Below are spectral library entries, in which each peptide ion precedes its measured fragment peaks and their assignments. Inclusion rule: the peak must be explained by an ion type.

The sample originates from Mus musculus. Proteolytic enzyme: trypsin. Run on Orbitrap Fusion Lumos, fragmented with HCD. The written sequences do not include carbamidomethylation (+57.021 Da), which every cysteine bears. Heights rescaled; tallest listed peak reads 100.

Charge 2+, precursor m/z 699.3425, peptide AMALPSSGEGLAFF
120.080 100 immonium F
166.086 29 y1
175.090 8 a2
185.092 3 int PS
191.117 10 int AF-CO
203.084 45 b2
219.112 8 int AF
274.122 69 b3
313.154 36 y2
359.210 8 a4
387.209 5 b4
458.187 14 int PSSGE
515.210 10 int PSSGEG
901.409 15 b10
1011.477 14 y10
1014.496 11 b11
1067.511 4 b12-H2O
1085.531 9 b12
Certainty: 99%